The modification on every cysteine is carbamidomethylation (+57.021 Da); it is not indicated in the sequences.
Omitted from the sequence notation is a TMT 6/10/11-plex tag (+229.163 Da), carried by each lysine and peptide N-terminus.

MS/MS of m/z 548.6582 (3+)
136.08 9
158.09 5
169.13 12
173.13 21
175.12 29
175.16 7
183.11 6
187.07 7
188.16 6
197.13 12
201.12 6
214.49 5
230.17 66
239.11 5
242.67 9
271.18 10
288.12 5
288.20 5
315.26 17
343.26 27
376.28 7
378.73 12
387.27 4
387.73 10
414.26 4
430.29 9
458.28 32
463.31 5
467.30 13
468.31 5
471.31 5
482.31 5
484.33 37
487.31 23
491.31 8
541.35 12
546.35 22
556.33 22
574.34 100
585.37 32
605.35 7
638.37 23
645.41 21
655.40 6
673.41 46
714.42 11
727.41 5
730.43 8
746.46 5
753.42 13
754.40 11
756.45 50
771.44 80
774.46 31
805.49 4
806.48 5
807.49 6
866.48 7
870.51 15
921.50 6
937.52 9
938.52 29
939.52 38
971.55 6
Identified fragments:
ion	m/z
y1	175.12
y2	288.20
y3	387.27
y4	484.33
y4 2+	242.67
y5	585.37
y6	714.42
y7	771.44
y8	870.51
y9	971.55
b1	343.26
b2	430.29
b3	487.31
b4	574.34
b5	673.41
b6	774.46
y1-NH3	158.09
y2-NH3	271.18
y4-NH3	467.30
y7-H2O	753.42
y7-NH3	754.40
b4-H2O	556.33
b5-H2O	655.40
b6-H2O	756.45
a1	315.26
a4	546.35
a5	645.41
a6	746.46
int. PV-CO	169.13
int. VT-CO	173.13
int. VT-H2O	183.11
int. GE	187.07
int. PV	197.13
int. VT	201.12
int. GET	288.12
tag ion	230.17
First choice: LSGSVTVGETPVIR (prob. 0.99)
PTMs: only the fixed ones | Chemical formula: C69[13C]4H127N18[15N]O23 | Theoretical neutral mass: 1642.9457 Da | Intensity explained: 74% | Backbone bonds with an ion: 13 of 13 | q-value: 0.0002 | Order taken from the database: none

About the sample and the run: The proteins were cleaved with trypsin.